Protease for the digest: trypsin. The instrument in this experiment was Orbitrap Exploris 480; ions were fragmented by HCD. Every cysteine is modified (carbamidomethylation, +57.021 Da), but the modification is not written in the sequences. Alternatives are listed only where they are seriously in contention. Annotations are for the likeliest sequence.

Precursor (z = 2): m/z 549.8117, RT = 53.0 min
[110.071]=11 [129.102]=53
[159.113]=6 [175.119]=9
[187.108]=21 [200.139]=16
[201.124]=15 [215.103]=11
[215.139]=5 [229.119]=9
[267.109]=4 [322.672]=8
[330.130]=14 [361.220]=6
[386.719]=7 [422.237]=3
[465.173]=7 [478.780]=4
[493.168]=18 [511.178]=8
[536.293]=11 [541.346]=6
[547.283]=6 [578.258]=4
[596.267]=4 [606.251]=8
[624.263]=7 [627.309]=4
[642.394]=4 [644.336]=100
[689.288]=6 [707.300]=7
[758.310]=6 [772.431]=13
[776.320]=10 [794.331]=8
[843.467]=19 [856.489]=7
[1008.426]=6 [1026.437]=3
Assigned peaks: {"y1 +R": 175.119, "y5": 541.346, "y6 +T": 642.394, "y8 +DV": 856.489, "a2": 215.139}
ID: LEDVTPGIVR
Reliability: 0.90
Modifications: none | Formula: C48H83N13O16 | Calculated monoisotopic mass: 1097.6081 Da | Error: +0.7 ppm | Matched intensity: 6% | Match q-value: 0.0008 | Measured neutral mass: 1097.609 Da | Order not fixed by the main ion series: L1-E2, D3-V4, P6-V9
Likely also present: EDEHLTSVDVDIAKPGESVR/4 at m/z 549.77, with y3 361.220, b4 511.178, y5 547.283, b5 624.263, y6 644.336, y7 772.431, y8 843.467, b9 1026.437